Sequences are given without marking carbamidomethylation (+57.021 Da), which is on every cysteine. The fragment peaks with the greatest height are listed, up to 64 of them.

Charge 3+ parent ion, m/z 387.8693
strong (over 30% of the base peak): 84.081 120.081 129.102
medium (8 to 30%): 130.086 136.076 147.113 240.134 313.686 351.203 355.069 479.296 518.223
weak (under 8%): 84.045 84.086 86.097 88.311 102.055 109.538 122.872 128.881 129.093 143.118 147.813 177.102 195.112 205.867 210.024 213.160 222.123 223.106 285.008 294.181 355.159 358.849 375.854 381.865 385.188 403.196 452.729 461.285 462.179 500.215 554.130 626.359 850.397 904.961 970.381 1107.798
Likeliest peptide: EKYDFKGFK 0.99
Modified residues: none | Theoretical neutral mass: 1160.5866 Da | Mass error: -0.5 ppm | Explained intensity: 73% | Bonds covered: 6 of 8 | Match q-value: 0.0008 | Observed mass: 1160.586 Da | Order not fixed by the main ion series: E1-K2, Y3-D4
Ions assigned:
imm. E-18	84.045
imm. K-17	84.081
a1	102.055
imm. F	120.081
y1-18	129.102
y1-17	130.086
imm. Y	136.076
y1	147.113
b2-18	240.134
y2	294.181
y5(2+)	313.686
y3	351.203
precursor-18(3+)	381.865
b3-18	403.196
y7(2+)	452.729
y4-18	461.285
y4	479.296
b4-18	518.223
y5	626.359

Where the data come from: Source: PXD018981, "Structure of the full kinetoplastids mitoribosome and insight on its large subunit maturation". Species listed for the study: Leishmania tarentolae and Trypanosoma cruzi cruzi. The proteins were cleaved with trypsin. Spectra from Q Exactive.